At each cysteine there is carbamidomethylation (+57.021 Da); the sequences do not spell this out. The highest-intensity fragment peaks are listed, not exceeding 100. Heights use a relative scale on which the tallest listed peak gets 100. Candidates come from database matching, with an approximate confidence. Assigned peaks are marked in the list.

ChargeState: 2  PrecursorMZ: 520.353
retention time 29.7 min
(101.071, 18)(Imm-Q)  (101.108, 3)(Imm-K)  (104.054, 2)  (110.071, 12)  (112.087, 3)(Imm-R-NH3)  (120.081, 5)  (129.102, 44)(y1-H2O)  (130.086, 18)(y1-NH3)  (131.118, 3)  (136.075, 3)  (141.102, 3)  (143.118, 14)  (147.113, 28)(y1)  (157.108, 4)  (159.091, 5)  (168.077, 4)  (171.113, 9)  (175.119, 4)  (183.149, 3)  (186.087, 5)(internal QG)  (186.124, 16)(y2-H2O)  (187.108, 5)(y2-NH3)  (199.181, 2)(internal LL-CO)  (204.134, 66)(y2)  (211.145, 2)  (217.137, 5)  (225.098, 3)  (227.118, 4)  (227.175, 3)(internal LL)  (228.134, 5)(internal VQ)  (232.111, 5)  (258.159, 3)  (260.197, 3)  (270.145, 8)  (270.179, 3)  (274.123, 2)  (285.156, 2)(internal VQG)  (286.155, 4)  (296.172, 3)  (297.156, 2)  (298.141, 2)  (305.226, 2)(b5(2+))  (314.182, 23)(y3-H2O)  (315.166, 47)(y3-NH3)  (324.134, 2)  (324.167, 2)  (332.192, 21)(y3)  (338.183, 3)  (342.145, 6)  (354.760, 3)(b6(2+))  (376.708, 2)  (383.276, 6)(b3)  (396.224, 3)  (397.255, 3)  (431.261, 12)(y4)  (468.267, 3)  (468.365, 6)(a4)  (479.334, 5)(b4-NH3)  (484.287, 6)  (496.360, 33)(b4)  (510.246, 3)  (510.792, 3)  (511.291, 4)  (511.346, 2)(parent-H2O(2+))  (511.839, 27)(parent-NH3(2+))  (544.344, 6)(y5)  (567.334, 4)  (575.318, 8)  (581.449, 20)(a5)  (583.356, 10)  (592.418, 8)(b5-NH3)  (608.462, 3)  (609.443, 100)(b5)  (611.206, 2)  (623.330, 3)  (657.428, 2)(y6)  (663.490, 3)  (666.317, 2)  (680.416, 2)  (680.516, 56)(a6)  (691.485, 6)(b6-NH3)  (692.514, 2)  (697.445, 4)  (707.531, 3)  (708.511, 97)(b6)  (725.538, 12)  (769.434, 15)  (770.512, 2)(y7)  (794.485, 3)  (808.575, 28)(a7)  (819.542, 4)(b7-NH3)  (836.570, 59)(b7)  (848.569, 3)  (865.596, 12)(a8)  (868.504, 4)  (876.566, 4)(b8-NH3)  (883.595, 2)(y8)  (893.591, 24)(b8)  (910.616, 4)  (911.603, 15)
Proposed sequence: RLLLLVQGK
Confidence: confident, 99%
Mods: none
Backbone bonds with an ion: 8 of 8
Protein: Nucleolar protein 3 (NOL3, O60936)
Position in protein: 60-68
Protein's organism: Homo sapiens
Residues the ladder does not order: none

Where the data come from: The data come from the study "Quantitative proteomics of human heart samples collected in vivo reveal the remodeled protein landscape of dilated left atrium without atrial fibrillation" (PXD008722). Organism of origin: Homo sapiens. The sample: material: right atrium biopsy; clinical group: mitral valve regurgitation; fraction: 6. The sample was digested using trypsin. Instrument = Q Exactive; fragmentation = HCD.